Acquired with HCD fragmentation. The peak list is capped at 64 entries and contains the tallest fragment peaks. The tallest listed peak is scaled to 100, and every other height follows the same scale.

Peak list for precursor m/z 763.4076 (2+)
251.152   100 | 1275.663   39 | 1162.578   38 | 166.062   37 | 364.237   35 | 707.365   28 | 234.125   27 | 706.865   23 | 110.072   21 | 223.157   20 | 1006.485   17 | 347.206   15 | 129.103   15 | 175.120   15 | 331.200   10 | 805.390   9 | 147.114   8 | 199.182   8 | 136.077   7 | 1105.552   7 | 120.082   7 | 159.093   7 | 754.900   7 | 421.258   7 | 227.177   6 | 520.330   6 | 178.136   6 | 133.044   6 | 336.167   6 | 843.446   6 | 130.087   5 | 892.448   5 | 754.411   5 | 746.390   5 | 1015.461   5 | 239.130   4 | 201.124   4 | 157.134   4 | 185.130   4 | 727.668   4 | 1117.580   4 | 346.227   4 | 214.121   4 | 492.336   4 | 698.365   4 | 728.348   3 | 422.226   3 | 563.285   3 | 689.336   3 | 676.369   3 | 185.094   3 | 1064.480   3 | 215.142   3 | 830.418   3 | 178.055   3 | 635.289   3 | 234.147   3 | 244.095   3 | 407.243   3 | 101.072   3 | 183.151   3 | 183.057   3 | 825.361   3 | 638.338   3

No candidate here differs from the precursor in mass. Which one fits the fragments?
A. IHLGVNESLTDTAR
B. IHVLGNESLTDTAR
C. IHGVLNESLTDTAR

Answer: A (IHLGVNESLTDTAR). Matched b and y ions stand at 15 for A, 11 for B and 12 for C.

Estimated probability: 0.99
Marked peaks:
- y1, 175.12
- y3, 347.21
- y5, 563.29
- y6, 676.37
- y8, 892.45
- y9, 1006.49
- y10, 1105.55
- y11, 1162.58
- y12, 1275.66
- y12²⁺, 638.34
- y13²⁺, 706.87
- b2, 251.15
- b3, 364.24
- b4, 421.26
- b5, 520.33
- b3-H2O, 346.23
- b7-NH3, 746.39
- a2, 223.16
- a5, 492.34
- precursor-H2O²⁺, 754.41
- precursor-NH3²⁺, 754.90
- SL internal, 201.12
- VN internal, 214.12
- LT internal, 215.14
- NE internal, 244.10
- HLGV internal, 407.24
- immonium H, 110.07
- y13²⁺ 13C, 707.37